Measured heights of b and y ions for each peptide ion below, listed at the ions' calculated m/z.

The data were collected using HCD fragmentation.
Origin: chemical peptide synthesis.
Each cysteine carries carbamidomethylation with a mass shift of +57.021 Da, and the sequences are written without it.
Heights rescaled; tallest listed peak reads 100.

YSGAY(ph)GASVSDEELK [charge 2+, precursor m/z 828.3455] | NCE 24
BEGIN PEAKS
• 147.113|7.0 [y1]
• 251.103|10.0 [b2]
• 260.197|8.0 [y2]
• 308.124|11.0 [b3]
• 379.161|17.0 [b4]
• 389.239|3.0 [y3]
• 518.282|8.0 [y4]
• 622.191|37.0 [b5]
• 633.309|10.0 [y5]
• 639.268|9.0 [y11^2]
• 674.787|18.0 [y12^2]
• 679.212|3.0 [b6]
• 703.298|100.0 [y13^2]
• 720.341|66.0 [y6]
• 746.814|51.0 [y14^2]
• 750.249|16.0 [b7]
• 837.281|6.0 [b8]
• 906.441|67.0 [y8]
• 936.350|16.0 [b9]
• 977.479|16.0 [y9]
• 1034.500|71.0 [y10]
• 1138.409|6.0 [b11]
• 1267.451|2.0 [b12]
• 1277.530|47.0 [y11]
• 1348.567|8.0 [y12]
• 1396.494|6.0 [b13]
• 1405.588|15.0 [y13]
• 1509.578|3.0 [b14]
END PEAKS

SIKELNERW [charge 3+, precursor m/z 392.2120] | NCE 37
BEGIN PEAKS
• 201.123|29.0 [b2]
• 205.097|58.0 [y1]
• 361.198|70.0 [y2]
• 458.261|62.0 [b4]
• 487.756|10.0 [y7^2]
• 490.241|82.0 [y3]
• 571.345|7.0 [b5]
• 604.284|79.0 [y4]
• 717.368|90.0 [y5]
• 846.410|100.0 [y6]
• 974.505|8.0 [y7]
END PEAKS

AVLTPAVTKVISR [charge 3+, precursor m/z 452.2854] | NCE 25
BEGIN PEAKS
• 171.113|24.0 [b2]
• 284.197|3.0 [b3]
• 385.245|1.0 [b4]
• 401.761|1.0 [y7^2]
• 437.279|2.0 [y8^2]
• 474.303|2.0 [y4]
• 485.806|100.0 [y9^2]
• 536.330|40.0 [y10^2]
• 592.872|78.0 [y11^2]
• 602.398|2.0 [y5]
• 642.406|2.0 [y12^2]
• 703.446|5.0 [y6]
• 802.515|2.0 [y7]
• 873.552|1.0 [y8]
• 970.604|7.0 [y9]
END PEAKS

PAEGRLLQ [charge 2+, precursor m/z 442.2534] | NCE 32
BEGIN PEAKS
• 147.076|11.0 [y1]
• 169.097|19.0 [b2]
• 256.135|2.0 [b5^2]
• 260.160|3.0 [y2]
• 312.677|2.0 [b6^2]
• 369.219|3.0 [b7^2]
• 511.262|5.0 [b5]
• 586.367|24.0 [y5]
• 624.346|4.0 [b6]
• 715.410|62.0 [y6]
• 737.430|7.0 [b7]
• 786.447|100.0 [y7]
END PEAKS

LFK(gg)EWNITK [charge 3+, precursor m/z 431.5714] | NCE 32
BEGIN PEAKS
• 147.113|53.0 [y1]
• 248.160|100.0 [y2]
• 261.160|22.0 [b2]
• 361.245|32.0 [y3]
• 475.287|52.0 [y4]
• 503.298|13.0 [b3]
• 516.777|9.0 [y7^2]
• 590.311|8.0 [y8^2]
• 632.340|7.0 [b4]
• 661.367|46.0 [y5]
• 790.409|51.0 [y6]
• 818.420|3.0 [b5]
• 932.462|3.0 [b6]
• 1032.547|3.0 [y7]
END PEAKS

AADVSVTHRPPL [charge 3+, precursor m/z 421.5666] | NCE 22
BEGIN PEAKS
• 143.081|15.0 [b2]
• 258.108|4.0 [b3]
• 326.207|3.0 [y3]
• 360.711|2.0 [y6^2]
• 410.245|2.0 [y7^2]
• 453.761|13.0 [y8^2]
• 482.309|2.0 [y4]
• 503.296|13.0 [y9^2]
• 560.809|100.0 [y10^2]
• 596.328|37.0 [y11^2]
• 619.367|4.0 [y5]
• 720.415|6.0 [y6]
• 906.516|2.0 [y8]
END PEAKS

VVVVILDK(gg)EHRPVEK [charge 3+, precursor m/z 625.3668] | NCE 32
BEGIN PEAKS
• 147.113|8.0 [y1]
• 199.144|64.0 [b2]
• 276.155|4.0 [y2]
• 298.213|17.0 [b3]
• 472.277|22.0 [y4]
• 568.812|17.0 [y8^2]
• 626.326|18.0 [y9^2]
• 628.378|13.0 [y5]
• 682.868|45.0 [y10^2]
• 739.410|69.0 [y11^2]
• 765.437|20.0 [y6]
• 788.944|64.0 [y12^2]
• 838.478|100.0 [y13^2]
• 888.012|8.0 [y14^2]
• 894.479|8.0 [y7]
• 1136.617|9.0 [y8]
• 1251.644|8.0 [y9]
• 1364.728|10.0 [y10]
END PEAKS

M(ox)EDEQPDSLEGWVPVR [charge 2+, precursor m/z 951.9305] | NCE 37
BEGIN PEAKS
• 175.119|29.0 [y1]
• 274.187|3.0 [y2]
• 277.085|47.0 [b2]
• 371.240|92.0 [y3]
• 392.112|49.0 [b3]
• 470.309|24.0 [y4]
• 521.155|25.0 [b4]
• 649.213|4.0 [b5]
• 656.388|5.0 [y5]
• 713.409|50.0 [y6]
• 842.452|19.0 [y7]
• 955.536|9.0 [y8]
• 1042.568|45.0 [y9]
• 1157.595|9.0 [y10]
• 1254.648|100.0 [y11]
• 1382.706|6.0 [y12]
• 1511.749|4.0 [y13]
• 1626.776|3.0 [y14]
END PEAKS

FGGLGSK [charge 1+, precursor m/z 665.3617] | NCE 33
BEGIN PEAKS
• 147.113|20.0 [y1]
• 205.097|14.0 [b2]
• 234.145|37.0 [y2]
• 262.119|70.0 [b3]
• 291.166|100.0 [y3]
• 375.203|7.0 [b4]
• 404.250|31.0 [y4]
• 432.224|8.0 [b5]
• 461.272|41.0 [y5]
• 518.293|32.0 [y6]
• 519.256|6.0 [b6]
END PEAKS

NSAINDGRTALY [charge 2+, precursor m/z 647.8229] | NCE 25
BEGIN PEAKS
• 182.081|17.0 [y1]
• 202.082|46.0 [b2]
• 273.119|55.0 [b3]
• 295.165|23.0 [y2]
• 386.203|19.0 [b4]
• 455.225|2.0 [y8^2]
• 465.225|6.0 [b9^2]
• 467.250|1.0 [y4]
• 500.246|3.0 [b5]
• 500.744|18.0 [b10^2]
• 511.767|3.0 [y9^2]
• 547.285|3.0 [y10^2]
• 557.286|9.0 [b11^2]
• 590.801|3.0 [y11^2]
• 615.273|5.0 [b6]
• 623.351|2.0 [y5]
• 680.373|18.0 [y6]
• 795.400|20.0 [y7]
• 828.396|4.0 [b8]
• 909.442|100.0 [y8]
• 929.444|3.0 [b9]
• 1000.481|35.0 [b10]
• 1022.527|51.0 [y9]
• 1093.564|26.0 [y10]
• 1113.565|11.0 [b11]
• 1180.596|1.0 [y11]
END PEAKS

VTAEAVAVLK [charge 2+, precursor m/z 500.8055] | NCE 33
BEGIN PEAKS
• 147.113|40.0 [y1]
• 201.123|43.0 [b2]
• 260.197|31.0 [y2]
• 272.160|3.0 [b3]
• 359.265|17.0 [y3]
• 401.203|1.0 [b4]
• 430.302|30.0 [y4]
• 451.271|2.0 [y9^2]
• 472.240|5.0 [b5]
• 529.371|17.0 [y5]
• 600.408|46.0 [y6]
• 642.346|8.0 [b7]
• 729.451|50.0 [y7]
• 741.414|1.0 [b8]
• 800.488|100.0 [y8]
• 901.535|42.0 [y9]
END PEAKS